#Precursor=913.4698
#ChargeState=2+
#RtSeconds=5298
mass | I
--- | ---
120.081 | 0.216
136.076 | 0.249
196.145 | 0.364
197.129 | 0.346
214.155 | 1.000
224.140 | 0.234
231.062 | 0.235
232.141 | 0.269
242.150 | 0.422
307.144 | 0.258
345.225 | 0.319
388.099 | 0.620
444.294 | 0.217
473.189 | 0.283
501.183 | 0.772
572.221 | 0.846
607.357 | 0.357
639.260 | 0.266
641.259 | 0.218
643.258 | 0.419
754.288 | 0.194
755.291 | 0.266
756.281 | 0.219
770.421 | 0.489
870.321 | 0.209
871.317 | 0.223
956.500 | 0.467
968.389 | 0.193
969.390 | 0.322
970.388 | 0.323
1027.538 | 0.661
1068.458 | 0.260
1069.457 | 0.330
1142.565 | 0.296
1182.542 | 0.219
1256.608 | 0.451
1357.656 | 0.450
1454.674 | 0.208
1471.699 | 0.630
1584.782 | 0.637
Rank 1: QILNTNDAWYYVLGR (99%)
Modified residues: none
Molecular formula: C84H124N22O24
Monoisotopic mass: 1824.9159 Da
Precursor mass error: +5.0 ppm
Matched intensity: 49%
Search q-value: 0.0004
Neutral mass: 1824.925 Da
Explained peaks: 136.076 -> imm Y, 214.155 -> a2, 224.140 -> b2-H2O, 232.141 -> y2, 242.150 -> b2, 345.225 -> y3, 444.294 -> y4, 607.357 -> y5, 770.421 -> y6, 956.500 -> y7, 1027.538 -> y8, 1142.565 -> y9, 1256.608 -> y10, 1357.656 -> y11, 1454.674 -> y12-NH3, 1471.699 -> y12, 1584.782 -> y13

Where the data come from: The protease here was trypsin. How were the spectra acquired? On Orbitrap Fusion Lumos, using HCD.